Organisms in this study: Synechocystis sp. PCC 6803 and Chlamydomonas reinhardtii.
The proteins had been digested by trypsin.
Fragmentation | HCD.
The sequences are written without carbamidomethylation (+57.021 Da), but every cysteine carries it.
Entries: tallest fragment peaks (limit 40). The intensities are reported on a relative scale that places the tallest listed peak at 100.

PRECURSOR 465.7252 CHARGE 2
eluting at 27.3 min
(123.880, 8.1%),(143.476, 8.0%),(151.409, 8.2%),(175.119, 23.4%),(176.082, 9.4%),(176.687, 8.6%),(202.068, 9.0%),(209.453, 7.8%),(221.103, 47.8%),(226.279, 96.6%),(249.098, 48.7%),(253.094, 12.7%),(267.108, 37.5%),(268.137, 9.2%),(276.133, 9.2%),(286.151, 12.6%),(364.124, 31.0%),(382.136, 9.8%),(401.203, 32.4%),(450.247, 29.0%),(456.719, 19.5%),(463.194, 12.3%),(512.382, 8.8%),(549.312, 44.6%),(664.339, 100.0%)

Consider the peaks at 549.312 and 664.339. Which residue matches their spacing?
The distance between the peaks is 115.027, which fits the residue mass of aspartate (D), 115.027.

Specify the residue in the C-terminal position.
Arginine, symbol R.

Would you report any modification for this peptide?
None to report.

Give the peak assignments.
* 175.119 = y1
* 450.247 = y3
* 549.312 = y4
* 664.339 = y5
* 401.203 = y6++
* 267.108 = b2
* 382.136 = b3
* 286.151 = y2-NH3
* 249.098 = b2-H2O
* 364.124 = b3-H2O
* 463.194 = b4-H2O
* 456.719 = parent-H2O++
* 253.094 = internal-HD
* 276.133 = internal-FQ

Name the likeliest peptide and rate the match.
EHDVFQR
How sure: confident, 99%

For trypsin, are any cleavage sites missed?
It has none.